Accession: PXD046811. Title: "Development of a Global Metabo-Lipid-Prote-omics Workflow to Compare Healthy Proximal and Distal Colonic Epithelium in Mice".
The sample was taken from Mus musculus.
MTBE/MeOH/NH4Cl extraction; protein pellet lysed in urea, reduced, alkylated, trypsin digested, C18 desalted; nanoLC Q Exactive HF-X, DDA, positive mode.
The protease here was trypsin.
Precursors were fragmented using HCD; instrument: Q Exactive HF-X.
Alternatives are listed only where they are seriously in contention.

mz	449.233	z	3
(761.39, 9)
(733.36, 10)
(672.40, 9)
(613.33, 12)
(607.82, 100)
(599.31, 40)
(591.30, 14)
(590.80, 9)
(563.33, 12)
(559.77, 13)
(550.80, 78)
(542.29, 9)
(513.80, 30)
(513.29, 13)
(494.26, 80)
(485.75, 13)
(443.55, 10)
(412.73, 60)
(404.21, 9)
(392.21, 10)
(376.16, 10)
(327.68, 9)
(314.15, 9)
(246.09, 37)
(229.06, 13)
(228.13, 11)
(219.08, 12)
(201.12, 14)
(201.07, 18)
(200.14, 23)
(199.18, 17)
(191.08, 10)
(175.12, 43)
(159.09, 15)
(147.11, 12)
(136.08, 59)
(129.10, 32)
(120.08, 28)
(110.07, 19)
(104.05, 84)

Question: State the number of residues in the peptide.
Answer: Residue count: 11.

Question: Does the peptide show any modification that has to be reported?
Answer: No reportable modification.

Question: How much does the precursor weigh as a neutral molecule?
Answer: 1344.677 Da, found by subtracting 1.00728 from the m/z and multiplying the difference by 3.

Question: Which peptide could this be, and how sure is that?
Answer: MNLYGLHEGRR
Probability correct: 0.99
Also possible: none

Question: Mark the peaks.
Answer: 104.05 imm M, 110.07 imm H, 136.08 imm Y, 175.12 y1, 200.14 internal-NL-CO, 228.13 internal-NL, 229.06 b2-NH3, 246.09 b2, 327.68 y5 2+, 404.21 y7-NH3 2+, 412.73 y7 2+, 443.55 precursor-NH3 3+, 485.75 y8-NH3 2+, 494.26 y8 2+, 542.29 y9-NH3 2+, 550.80 y9 2+, 599.31 y10-NH3 2+, 607.82 y10 2+

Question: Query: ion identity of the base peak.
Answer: m/z 607.82 represents y10 2+, namely the last 10 residues (NLYGLHEGRR), charge 2+.

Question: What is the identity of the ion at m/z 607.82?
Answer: What appears at m/z 607.82 is y10 2+, namely the last 10 residues (NLYGLHEGRR), charge 2+.

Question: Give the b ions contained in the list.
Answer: b2.